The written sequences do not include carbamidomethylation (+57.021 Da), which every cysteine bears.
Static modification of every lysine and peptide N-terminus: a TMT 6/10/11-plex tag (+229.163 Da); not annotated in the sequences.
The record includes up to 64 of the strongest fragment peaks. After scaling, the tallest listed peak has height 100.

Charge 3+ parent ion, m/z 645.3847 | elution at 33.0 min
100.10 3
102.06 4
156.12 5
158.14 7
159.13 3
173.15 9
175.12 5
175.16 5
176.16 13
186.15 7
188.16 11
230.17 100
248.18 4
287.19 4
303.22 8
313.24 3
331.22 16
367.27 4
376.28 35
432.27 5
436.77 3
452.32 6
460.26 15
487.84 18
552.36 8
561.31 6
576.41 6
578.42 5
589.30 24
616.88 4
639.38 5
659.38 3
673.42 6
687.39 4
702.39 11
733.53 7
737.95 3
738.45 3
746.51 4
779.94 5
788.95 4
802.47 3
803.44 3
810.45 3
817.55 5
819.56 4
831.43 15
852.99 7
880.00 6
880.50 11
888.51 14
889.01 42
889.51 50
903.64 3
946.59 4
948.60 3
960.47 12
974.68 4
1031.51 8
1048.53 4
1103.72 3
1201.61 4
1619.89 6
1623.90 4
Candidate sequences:
* TEELEIEKQK: 60%
* TEELEEIKQK: 35%
* TEELEIEQKK: 5%
Observed mass: 1933.132 Da
Peak identities for the leading candidate: 376.28 -> y1, 1103.72 -> y5, 552.36 -> y5^2+, 616.88 -> y6^2+, 673.42 -> y7^2+, 737.95 -> y8^2+, 802.47 -> y9^2+, 331.22 -> b1, 460.26 -> b2, 589.30 -> b3, 702.39 -> b4, 831.43 -> b5, 779.94 -> b9^2+, 303.22 -> a1, 432.27 -> a2, 561.31 -> a3, 803.44 -> a5, 639.38 -> parent-18^3+, 102.06 -> immonium E, 230.17 -> whole tag, 738.45 -> y8^2+ 13C

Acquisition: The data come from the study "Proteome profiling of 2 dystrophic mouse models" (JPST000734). Species sampled: Mus musculus. Proteome profiling of tibialis anterior muscle from wild-type C57BL/6 mice and two dystrophin-deficient Duchenne muscular dystrophy models (mdx and mdx52) at three ages, with three mice per group. Each age was analysed as one TMT10 set containing all three genotypes, then fractionated by peptide isoelectric focusing. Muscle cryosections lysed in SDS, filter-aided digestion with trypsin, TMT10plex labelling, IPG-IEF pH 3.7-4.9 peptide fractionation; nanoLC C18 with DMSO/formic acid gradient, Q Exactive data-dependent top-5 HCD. Sample conditions: strain: C57BL/6 background; material: tibialis anterior muscle; health: mixed: healthy and Duchenne muscular dystrophy models; multiplexed genotypes: wild type, mdx, mdx52 (3 mice each); fraction: IEF fraction 52. Cleavage enzyme: trypsin. Peptides were fragmented with HCD and the spectra were recorded on Q Exactive.